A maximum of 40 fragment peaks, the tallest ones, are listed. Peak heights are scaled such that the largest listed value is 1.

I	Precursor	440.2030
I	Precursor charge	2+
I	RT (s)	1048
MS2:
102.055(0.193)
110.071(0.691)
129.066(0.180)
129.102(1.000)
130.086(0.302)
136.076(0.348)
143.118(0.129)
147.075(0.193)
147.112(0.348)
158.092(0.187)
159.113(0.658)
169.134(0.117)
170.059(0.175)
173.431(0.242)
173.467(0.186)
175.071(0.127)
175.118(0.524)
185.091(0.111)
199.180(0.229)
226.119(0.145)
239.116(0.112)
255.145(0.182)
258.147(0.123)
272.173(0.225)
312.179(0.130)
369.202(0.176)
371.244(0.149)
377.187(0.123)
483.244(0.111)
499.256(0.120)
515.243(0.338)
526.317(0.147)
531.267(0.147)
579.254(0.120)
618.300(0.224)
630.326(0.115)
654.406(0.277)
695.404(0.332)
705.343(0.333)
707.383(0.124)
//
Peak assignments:
  147.08 a2
  158.09 y1-NH3
  175.07 b2
  175.12 y1
  255.15 y2-NH3
  272.17 y2
  371.24 y3
  531.27 y4
  618.30 y5
  705.34 y6
Likeliest peptide: SSSSC(cam)VPR
Estimated probability: 99%
Competing matches: none in contention
Modifications: carbamidomethylation on C5
Intensity explained: 24%
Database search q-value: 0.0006
Source protein: Phosphofurin acidic cluster sorting protein 1 (Pacs1, Q8K212)
Taxon: Mus musculus

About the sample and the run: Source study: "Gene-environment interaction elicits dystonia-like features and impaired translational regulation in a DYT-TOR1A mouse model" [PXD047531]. Derived from Mus musculus. The study tests whether a peripheral nerve crush injury triggers dystonia-like movement in mice carrying the DYT-TOR1A knock-in mutation, compared with wild-type mice. Cortex, striatum and cerebellum from injured and naive animals were profiled by proteomics as part of a multi-omic analysis. The sample: material: cerebral cortex; treatment: naive (no nerve injury); fraction: 5. Enzyme used for proteolysis: trypsin. The instrument was Orbitrap Fusion, and the fragmentation method was HCD.